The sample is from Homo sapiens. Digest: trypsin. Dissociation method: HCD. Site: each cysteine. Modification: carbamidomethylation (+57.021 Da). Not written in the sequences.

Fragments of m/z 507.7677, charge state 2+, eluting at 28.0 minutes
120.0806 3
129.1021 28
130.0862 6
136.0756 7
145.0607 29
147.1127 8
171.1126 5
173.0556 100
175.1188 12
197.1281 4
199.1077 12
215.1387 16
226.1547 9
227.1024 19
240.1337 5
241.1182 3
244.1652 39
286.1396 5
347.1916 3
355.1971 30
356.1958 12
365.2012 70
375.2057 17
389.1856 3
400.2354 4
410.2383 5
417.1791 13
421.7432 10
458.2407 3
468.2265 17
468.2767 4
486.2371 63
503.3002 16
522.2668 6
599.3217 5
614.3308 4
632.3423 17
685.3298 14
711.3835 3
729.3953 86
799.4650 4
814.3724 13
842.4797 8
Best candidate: [Carbamyl]-ELPEKMPK (confidence 99%)
Mods: carbamylation on the N-terminus; Elemental formula: C44H75N11O14S; Calculated mass: 1013.5216 Da; Error: -0.7 ppm; Bond coverage: 7 of 7; Species: Homo sapiens; Measured neutral mass: 1013.521 Da
Matched peaks: 129.10 y1-18; 130.09 y1-17; 145.06 a1; 147.11 y1; 173.06 b1; 199.11 internal PE-28; 226.15 y2-18; 227.10 internal PE; 244.17 y2; 286.14 b2; 355.20 a3; 356.20 y6-18^2; 365.20 y6^2; 375.21 y3; 389.19 internal EKM; 421.74 y7^2; 486.24 internal PEKM; 503.30 y4; 614.33 y5-18; 632.34 y5; 711.38 y6-18; 729.40 y6; 842.48 y7